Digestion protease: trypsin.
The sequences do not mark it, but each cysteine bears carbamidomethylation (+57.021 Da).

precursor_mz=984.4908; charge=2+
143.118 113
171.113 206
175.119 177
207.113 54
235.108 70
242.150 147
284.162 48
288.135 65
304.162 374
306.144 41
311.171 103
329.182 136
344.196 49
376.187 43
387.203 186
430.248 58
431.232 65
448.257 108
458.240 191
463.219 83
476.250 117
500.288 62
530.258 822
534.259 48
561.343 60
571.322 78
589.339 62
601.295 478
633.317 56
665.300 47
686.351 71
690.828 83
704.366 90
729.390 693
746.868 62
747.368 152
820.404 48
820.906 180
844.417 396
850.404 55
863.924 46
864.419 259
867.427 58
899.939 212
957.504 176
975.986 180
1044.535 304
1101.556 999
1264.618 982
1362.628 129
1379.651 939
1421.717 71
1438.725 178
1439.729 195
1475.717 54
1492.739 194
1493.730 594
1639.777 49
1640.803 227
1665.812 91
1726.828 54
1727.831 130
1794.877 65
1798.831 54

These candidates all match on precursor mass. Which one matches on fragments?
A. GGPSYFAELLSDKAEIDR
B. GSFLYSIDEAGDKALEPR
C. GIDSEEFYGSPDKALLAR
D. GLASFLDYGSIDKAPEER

The answer is D, GLASFLDYGSIDKAPEER.

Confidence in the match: 99%
Assigned peaks: 143.12 (a2), 171.11 (b2), 175.12 (y1), 207.11 (int(SF-CO)), 235.11 (int(SF)), 242.15 (b3), 288.14 (int(ASF-H2O)), 304.16 (y2), 306.14 (int(ASF)), 311.17 (b4-H2O), 329.18 (b4), 376.19 (int(FLD)), 448.26 (a5), 458.24 (b5-H2O), 463.22 (int(SFLD)), 476.25 (b5), 530.26 (y4), 561.34 (a6), 571.32 (b6-H2O), 589.34 (b6), 601.30 (y5), 686.35 (b7-H2O), 704.37 (b7), 729.39 (y6), 746.87 (y13^2+), 820.40 (y14^2+), 844.42 (y7), 863.92 (y15^2+), 867.43 (b8), 957.50 (y8), 975.99 (precursor-NH3^2+), 1044.54 (y9), 1101.56 (y10), 1264.62 (y11), 1362.63 (y12-NH3), 1379.65 (y12), 1438.73 (b14), 1439.73 (b14 isotope), 1475.72 (y13-NH3), 1492.74 (y13), 1726.83 (y15)